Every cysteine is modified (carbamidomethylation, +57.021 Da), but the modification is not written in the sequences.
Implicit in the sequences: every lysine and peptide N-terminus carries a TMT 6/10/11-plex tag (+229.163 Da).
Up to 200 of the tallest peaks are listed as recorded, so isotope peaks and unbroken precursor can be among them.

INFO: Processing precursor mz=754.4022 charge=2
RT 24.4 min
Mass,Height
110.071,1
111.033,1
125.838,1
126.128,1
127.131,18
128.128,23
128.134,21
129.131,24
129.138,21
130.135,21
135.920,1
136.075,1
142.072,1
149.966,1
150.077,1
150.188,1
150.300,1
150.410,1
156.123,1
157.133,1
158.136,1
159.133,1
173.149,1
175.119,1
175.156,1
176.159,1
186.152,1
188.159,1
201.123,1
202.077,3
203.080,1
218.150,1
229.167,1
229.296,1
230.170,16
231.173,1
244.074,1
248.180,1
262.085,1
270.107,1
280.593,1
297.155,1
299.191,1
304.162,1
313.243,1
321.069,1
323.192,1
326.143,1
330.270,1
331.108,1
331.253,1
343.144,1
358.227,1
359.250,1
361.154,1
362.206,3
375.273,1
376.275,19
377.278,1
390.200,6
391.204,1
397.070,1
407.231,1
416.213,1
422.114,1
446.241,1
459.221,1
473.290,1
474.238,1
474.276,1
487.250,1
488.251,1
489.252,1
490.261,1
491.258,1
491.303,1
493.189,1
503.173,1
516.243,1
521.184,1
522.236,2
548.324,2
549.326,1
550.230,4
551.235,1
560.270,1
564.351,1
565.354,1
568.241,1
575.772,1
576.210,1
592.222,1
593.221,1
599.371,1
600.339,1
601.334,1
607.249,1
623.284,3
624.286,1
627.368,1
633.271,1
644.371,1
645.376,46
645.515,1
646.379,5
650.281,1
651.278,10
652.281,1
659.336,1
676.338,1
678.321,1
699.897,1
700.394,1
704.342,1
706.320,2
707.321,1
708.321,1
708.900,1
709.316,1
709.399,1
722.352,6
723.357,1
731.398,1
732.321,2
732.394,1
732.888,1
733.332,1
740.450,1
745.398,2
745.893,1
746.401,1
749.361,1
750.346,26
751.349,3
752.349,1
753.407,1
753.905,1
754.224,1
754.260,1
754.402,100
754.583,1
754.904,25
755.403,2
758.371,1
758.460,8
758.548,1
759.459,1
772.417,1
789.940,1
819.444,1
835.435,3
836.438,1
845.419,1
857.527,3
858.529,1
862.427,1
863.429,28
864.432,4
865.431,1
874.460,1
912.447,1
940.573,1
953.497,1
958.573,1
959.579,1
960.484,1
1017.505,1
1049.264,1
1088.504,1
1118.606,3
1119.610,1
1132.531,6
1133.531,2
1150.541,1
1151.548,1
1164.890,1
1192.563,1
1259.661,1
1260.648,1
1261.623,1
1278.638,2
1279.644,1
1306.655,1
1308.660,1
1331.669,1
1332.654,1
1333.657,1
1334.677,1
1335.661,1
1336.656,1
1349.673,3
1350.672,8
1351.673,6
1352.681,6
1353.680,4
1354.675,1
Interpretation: CCTVIPGDK 99%
PTMs: only the fixed ones; Elemental formula: C58[13C]8H112N14[15N]2O19S2; Monoisotopic mass: 1506.7940 Da; Explained intensity: 86%; Backbone bonds with an ion: 8 of 8; Order taken from the database: none
Interpreted peaks: 376.275 (y(1)); 491.303 (y(2)); 548.324 (y(3)); 645.376 (y(4)); 323.192 (y(4)²⁺); 758.460 (y(5)); 857.527 (y(6)); 958.573 (y(7)); 1118.606 (y(8)); 390.200 (b(1)); 550.230 (b(2)); 651.278 (b(3)); 750.346 (b(4)); 863.429 (b(5)); 960.484 (b(6)); 1017.505 (b(7)); 1132.531 (b(8)); 359.250 (y(1)-NH3); 473.290 (y(2)-H2O); 474.276 (y(2)-NH3); 627.368 (y(4)-H2O); 740.450 (y(5)-H2O); 940.573 (y(7)-H2O); 633.271 (b(3)-H2O); 845.419 (b(5)-H2O); 362.206 (a(1)); 522.236 (a(2)); 623.284 (a(3)); 722.352 (a(4)); 835.435 (a(5)); 745.398 (p-H2O²⁺); 754.402 (p²⁺); 201.123 (internal TV); 244.074 (internal CT-H2O); 262.085 (internal CT); 270.107 (internal PGD); 343.144 (internal CTV-H2O); 361.154 (internal CTV); 474.238 (internal CTVI); 230.170 (whole tag); 126.128 (reporter ion); 127.131 (reporter ion); 128.128 (reporter ion); 128.134 (reporter ion); 129.131 (reporter ion); 129.138 (reporter ion); 130.135 (reporter ion); 231.173 (whole tag 13C); 377.278 (y(1) 13C); 391.204 (b(1) 13C); 549.326 (y(3) 13C); 551.235 (b(2) 13C); 624.286 (a(3) 13C); 646.379 (y(4) 13C); 652.281 (b(3) 13C); 723.357 (a(4) 13C); 745.893 (p-H2O²⁺ 13C); 746.401 (p-H2O²⁺ 13C2); 751.349 (b(4) 13C); 752.349 (b(4) 13C2); 754.904 (p²⁺ 13C); 755.403 (p²⁺ 13C2); 759.459 (y(5) 13C); 836.438 (a(5) 13C); 858.529 (y(6) 13C); 864.432 (b(5) 13C); 865.431 (b(5) 13C2); 959.579 (y(7) 13C); 1119.610 (y(8) 13C); 1133.531 (b(8) 13C)

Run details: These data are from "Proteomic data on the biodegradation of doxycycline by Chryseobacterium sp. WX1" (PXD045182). The sample comes from Chryseobacterium sp. P567. A doxycycline-degrading bacterium, Chryseobacterium sp. WX1, was studied to understand the molecular basis of doxycycline degradation. Cells were grown in triplicate in degradation medium with or without doxycycline (50 mg/L) for 24 h, and proteomes were compared by TMT-labelled quantitative proteomics, with the pooled TMT sample fractionated into 14 runs. Experimental condition: strain: WX1; material: cells; time: 24 h; medium: doxycycline degradation medium. Peptides were produced with trypsin as the protease. Tandem mass spectra were obtained on Orbitrap Exploris 480 by means of HCD fragmentation.